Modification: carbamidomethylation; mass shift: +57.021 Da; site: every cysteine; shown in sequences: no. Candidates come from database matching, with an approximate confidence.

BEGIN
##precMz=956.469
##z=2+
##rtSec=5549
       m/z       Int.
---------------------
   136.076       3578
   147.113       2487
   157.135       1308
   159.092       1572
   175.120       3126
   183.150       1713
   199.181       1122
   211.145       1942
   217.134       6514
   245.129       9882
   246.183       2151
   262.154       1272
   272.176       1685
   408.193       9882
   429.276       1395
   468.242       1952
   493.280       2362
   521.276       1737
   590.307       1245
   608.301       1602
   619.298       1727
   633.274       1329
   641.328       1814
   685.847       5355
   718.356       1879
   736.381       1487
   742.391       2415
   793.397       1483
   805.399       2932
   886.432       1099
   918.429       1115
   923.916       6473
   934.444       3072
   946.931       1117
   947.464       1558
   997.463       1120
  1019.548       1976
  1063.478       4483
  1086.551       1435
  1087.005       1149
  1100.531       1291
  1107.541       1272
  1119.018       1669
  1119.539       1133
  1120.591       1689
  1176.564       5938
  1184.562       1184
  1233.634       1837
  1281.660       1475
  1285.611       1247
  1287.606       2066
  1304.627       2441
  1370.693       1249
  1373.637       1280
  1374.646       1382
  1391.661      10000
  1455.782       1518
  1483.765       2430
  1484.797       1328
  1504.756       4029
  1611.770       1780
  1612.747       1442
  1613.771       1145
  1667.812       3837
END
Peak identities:
- 147.113: y1
- 246.183: y2
- 619.298: y5
- 718.356: y6
- 805.399: y7
- 934.444: y8
- 1063.478: y9
- 1176.564: y10
- 1304.627: y11
- 1391.661: y12
- 1504.756: y13
- 1667.812: y14
- 245.129: b2
- 408.193: b3
- 521.276: b4
- 608.301: b5
- 736.381: b6
- 1107.541: b9
- 1287.606: y11-NH3
- 1373.637: y12-H2O
- 1374.646: y12-NH3
- 590.307: b5-H2O
- 217.134: a2
- 493.280: a4
- 947.464: parent-H2O^2
- 136.076: imm Y
Matches:
1) PFYLSQLEESVEEDVK (confidence 99%)
Modifications: none
Backbone bonds with an ion: 12 of 15

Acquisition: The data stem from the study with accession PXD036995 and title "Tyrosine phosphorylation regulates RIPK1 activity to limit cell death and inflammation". The sample originates from Homo sapiens. Recorded for this sample: strain: HEK293T; material: cells; genotype: overexpression of Flag-tagged human RIPK1; treatment: anti-Flag pull-down of Flag-RIPK1; extract: anti-Flag immunoprecipitate, in-gel tryptic digest. Proteins were cut into peptides with trypsin. The peptide ions were fragmented by HCD; the mass spectrometer was Orbitrap Fusion.